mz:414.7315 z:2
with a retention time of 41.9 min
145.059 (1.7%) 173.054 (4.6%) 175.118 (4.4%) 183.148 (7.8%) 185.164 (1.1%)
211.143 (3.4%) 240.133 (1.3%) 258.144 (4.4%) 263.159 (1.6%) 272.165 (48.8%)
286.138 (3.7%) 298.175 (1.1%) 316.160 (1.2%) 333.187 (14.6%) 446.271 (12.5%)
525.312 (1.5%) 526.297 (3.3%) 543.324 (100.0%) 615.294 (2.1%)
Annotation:
ion	m/z
y1	175.118
y3	333.187
y4	446.271
y5	543.324
y5^2+	272.165
b2	173.054
b3	286.138
y3-NH3	316.160
y5-H2O	525.312
y5-NH3	526.297
y5-H2O^2+	263.159
a2	145.059
a3	258.144
int(LP-CO)	183.148
int(LP)	211.143
int(PLS)	298.175
Best candidate: DGLPLSAR [very high, 99%]
PTMs: none; Chemical formula: C35H61N11O12; From protein: DNA-directed RNA polymerase (FGENESH: predicted gene_13.228, A0A0K3CPA8); Position in protein: 353-360; Taxon: Rhodotorula toruloides

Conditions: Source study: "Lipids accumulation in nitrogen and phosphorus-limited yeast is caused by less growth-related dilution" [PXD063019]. Species in the dataset: Yarrowia lipolytica and Rhodotorula toruloides. Conditions of this sample: strain: IFO0880; material: cells; method: label-free data-dependent acquisition, Orbitrap Fusion Lumos. For digestion, trypsin was used. The technique used to fragment the peptides was HCD.